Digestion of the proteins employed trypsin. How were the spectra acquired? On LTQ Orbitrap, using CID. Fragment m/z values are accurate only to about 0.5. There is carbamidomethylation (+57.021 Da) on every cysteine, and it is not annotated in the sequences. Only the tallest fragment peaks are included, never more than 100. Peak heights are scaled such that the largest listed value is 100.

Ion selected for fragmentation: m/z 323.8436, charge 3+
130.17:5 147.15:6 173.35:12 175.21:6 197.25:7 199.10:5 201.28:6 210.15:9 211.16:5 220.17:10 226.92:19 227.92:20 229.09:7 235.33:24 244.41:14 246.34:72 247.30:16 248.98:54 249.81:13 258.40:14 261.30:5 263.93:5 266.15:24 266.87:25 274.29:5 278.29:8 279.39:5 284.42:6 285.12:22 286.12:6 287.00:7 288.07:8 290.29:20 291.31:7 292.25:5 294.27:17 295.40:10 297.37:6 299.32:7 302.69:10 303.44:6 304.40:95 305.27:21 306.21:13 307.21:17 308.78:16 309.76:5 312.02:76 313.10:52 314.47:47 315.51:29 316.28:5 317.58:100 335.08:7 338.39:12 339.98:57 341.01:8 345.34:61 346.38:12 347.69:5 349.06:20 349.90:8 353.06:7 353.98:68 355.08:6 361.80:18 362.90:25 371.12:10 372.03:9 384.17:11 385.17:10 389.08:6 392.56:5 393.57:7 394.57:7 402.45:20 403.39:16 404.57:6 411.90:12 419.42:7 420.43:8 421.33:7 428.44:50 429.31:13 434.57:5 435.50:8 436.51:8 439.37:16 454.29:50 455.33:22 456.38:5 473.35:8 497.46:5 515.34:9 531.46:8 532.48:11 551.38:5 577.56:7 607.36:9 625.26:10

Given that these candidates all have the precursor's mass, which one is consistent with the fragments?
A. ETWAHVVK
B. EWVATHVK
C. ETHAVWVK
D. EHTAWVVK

D, that is, EHTAWVVK. Number of matched b and y ions: 9 for A, 7 for B, 9 for C and 14 for D.

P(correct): 95%
Marked peaks: 147.15 [y1]; 246.34 [y2]; 345.34 [y3]; 531.46 [y4]; 266.15 [y4^2+]; 439.37 [b4]; 220.17 [b4^2+]; 625.26 [b5]; 362.90 [b6^2+]; 304.40 [b5-18^2+]; 353.98 [b6-18^2+]